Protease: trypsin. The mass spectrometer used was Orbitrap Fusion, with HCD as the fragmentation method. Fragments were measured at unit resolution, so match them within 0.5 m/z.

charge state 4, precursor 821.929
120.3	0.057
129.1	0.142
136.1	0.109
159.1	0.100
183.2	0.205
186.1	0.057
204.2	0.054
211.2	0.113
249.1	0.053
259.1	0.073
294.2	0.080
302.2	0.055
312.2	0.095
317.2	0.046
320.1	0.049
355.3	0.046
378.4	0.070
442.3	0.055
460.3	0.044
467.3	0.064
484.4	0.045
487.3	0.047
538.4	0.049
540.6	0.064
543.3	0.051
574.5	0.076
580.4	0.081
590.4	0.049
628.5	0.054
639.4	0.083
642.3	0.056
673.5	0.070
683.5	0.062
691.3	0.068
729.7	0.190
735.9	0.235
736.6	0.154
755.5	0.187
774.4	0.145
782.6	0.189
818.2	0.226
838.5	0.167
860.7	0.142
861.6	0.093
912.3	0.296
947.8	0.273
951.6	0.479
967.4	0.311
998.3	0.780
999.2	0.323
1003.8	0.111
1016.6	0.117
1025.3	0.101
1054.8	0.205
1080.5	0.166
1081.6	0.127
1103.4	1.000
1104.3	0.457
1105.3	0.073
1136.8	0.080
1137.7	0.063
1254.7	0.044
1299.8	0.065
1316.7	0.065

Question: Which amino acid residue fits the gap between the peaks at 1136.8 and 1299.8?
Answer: The residue matching the gap of 163.0 is tyrosine (Y), residue mass 163.1.

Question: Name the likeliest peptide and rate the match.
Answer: TM(ox)AFLEEELPITACGVYTYGKPVPGLVTLR 99%

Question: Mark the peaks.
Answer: immonium F 120.3, immonium Y 136.1, b2 249.1, b3-H2O 302.2, b3 320.1, y7^2 378.4, b4 467.3, b5 580.4, b6-H2O 691.3, y21^3 735.9, y7 755.5, y14^2 782.6, b7 838.5, y16^2 860.7, y17^2 912.3, y18^2 947.8, y9 951.6, b8 967.4, y19^2 998.3, y20^2 1054.8, b9 1080.5, b9 13C 1081.6, y21^2 or b20^2 1103.4, y11 1136.8, y11 13C 1137.7, y12 1299.8